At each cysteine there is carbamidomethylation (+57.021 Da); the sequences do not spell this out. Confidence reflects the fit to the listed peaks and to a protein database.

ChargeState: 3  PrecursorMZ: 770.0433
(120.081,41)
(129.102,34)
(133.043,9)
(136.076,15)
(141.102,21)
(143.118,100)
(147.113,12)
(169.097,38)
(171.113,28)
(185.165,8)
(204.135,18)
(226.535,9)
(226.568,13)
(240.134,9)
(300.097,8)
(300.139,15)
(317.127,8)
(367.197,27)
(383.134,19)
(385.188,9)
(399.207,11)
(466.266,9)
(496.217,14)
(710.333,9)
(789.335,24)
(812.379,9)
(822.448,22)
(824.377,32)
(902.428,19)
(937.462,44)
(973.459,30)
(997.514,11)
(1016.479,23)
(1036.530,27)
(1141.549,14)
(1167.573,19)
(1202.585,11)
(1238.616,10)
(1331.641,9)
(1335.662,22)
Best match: VGCLGACALAPAMVINDEVYGK
ID confidence: 99%
Modifications: only the fixed ones | Molecular formula: C99H162N26O31S3 | Theoretical neutral mass: 2307.1061 Da | Precursor error: +0.8 ppm | Share of listed intensity explained: 75% | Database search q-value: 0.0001 | Protein: NADH-quinone oxidoreductase, E subunit (Ferpe_0860, H9UBT1) | Protein positions: 118-139 | Species: Fervidobacterium pennivorans
Peak annotations:
(120.081,41) [?]
(129.102,34) [a2]
(133.043,9) [imm C(cam)]
(136.076,15) [imm Y]
(141.102,21) [AP-CO internal]
(143.118,100) [LG-CO internal]
(147.113,12) [y1]
(169.097,38) [AP internal]
(171.113,28) [LG internal]
(185.165,8) [?]
(204.135,18) [y2]
(226.535,9) [?]
(226.568,13) [?]
(240.134,9) [APA internal]
(300.097,8) [?]
(300.139,15) [PAM internal]
(317.127,8) [b3]
(367.197,27) [y3]
(383.134,19) [?]
(385.188,9) [?]
(399.207,11) [PAMV internal]
(466.266,9) [y4]
(496.217,14) [?]
(710.333,9) [y6]
(789.335,24) [b8]
(812.379,9) [?]
(822.448,22) [?]
(824.377,32) [y7]
(902.428,19) [b9]
(937.462,44) [y8]
(973.459,30) [b10]
(997.514,11) [?]
(1016.479,23) [?]
(1036.530,27) [y9]
(1141.549,14) [b12]
(1167.573,19) [y10]
(1202.585,11) [?]
(1238.616,10) [y11]
(1331.641,9) [?]
(1335.662,22) [y12]

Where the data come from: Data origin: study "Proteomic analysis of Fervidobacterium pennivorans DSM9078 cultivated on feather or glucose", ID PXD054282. The sample under study is from Fervidobacterium pennivorans DSM 9078. The sample: strain: DSM 9078; genome: CP003260. Digest: trypsin. Acquisition instrument: Orbitrap Exploris 480.